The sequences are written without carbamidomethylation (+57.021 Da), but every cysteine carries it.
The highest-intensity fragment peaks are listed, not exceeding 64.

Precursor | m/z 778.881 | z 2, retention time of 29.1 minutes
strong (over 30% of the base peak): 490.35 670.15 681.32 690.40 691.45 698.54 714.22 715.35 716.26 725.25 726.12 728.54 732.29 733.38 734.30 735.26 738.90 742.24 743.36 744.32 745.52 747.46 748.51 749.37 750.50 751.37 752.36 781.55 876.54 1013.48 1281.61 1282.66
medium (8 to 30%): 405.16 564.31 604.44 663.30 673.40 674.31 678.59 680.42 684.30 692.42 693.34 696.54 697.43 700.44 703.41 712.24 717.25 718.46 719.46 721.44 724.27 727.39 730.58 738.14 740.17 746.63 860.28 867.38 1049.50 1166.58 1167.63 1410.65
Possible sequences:
* AEQTNHSVSIVDEK: 0.99
Mods: none
Calculated mass: 1555.7478 Da
Share of listed intensity explained: 23%
Cleavages seen: 9 of 13
Assignments: 490.35 [y4], 564.31 [y10++], 663.30 [b6-H2O], 673.40 [y6-NH3], 681.32 [b6], 690.40 [y6], 743.36 [y13++], 867.38 [b8], 876.54 [y8], 1013.48 [y9], 1049.50 [b10-H2O], 1166.58 [b11], 1167.63 [b11 isotope], 1281.61 [b12], 1282.66 [b12 isotope], 1410.65 [b13]

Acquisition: Sample species: Trypanosoma cruzi Dm28c. Affinity-purified proteins were run into 4–12% NuPAGE gel, silver-stained, excised and digested in-gel with trypsin; peptides were analysed by nano LC-MS/MS on C18 with an Orbitrap (data-dependent CID). Conditions of this sample: strain: Dm28c; treatment: pull-down bait TcSub2. Digestion enzyme: trypsin. Instrument: LTQ Orbitrap XL ETD. Expect fragment mass errors of up to 0.5 m/z.